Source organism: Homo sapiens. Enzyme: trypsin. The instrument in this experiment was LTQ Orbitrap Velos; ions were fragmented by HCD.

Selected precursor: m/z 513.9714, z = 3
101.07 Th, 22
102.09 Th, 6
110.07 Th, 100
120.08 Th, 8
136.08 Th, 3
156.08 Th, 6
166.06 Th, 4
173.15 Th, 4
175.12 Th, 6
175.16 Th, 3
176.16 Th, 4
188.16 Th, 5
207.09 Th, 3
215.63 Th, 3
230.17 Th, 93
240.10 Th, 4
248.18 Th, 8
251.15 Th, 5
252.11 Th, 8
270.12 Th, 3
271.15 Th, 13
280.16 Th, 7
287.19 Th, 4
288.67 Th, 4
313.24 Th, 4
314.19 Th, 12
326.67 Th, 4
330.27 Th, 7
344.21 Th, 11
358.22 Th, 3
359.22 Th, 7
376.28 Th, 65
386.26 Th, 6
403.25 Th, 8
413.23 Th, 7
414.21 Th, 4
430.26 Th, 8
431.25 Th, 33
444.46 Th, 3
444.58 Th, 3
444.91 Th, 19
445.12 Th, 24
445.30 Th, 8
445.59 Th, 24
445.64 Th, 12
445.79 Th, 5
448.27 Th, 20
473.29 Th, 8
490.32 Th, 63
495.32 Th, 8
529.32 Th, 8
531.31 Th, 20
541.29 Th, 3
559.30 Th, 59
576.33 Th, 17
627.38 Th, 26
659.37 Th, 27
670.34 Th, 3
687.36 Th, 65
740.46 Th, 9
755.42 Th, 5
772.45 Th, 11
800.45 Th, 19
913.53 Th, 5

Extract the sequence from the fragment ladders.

Precursor m/z 513.9714, charge 3+, neutral mass 1538.892 Da.

From the C-terminus, the y series, with water plus one proton (19.018) as its origin:
y1 376.28: +357.26 = K(+229.16)
y2 490.32: +114.04 = N
y3 627.38: +137.06 = H
y4 740.46: +113.08 = L/I
From the last y ion to the whole peptide (MH+): 799.44 = a gap that this step does not resolve

b ladder, starting at 1.007 for a proton, read from the N-terminus:
b1 287.19: +286.18 = G with the terminal +229.16
b2 344.21: +57.02 = G
b3 431.25: +87.04 = S
b4 559.30: +128.05 = Q
b5 687.36: +128.06 = Q
b6 800.45: +113.09 = L/I
b7 913.53: +113.08 = L/I
Gap between the last b ion and the whole peptide (MH+, less water): 608.36 = a gap that this step does not resolve

Calculated mass 1538.893 Da; matched peptide (tmt)-GGSQQLLHNK(tmt). Note that the steps do not separate L from I.

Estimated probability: 99%
Peaks accounted for:
101.07,immonium Q
110.07,immonium H
230.17,tag ion
251.15,LH internal
252.11,HN internal
287.19,b1
314.19,y3^2
344.21,b2
376.28,y1
403.25,a3
413.23,b3-H2O
431.25,b3
473.29,y2-NH3
490.32,y2
531.31,a4
541.29,b4-H2O
559.30,b4
627.38,y3
659.37,a5
670.34,b5-NH3
687.36,b5
740.46,y4
772.45,a6
800.45,b6
913.53,b7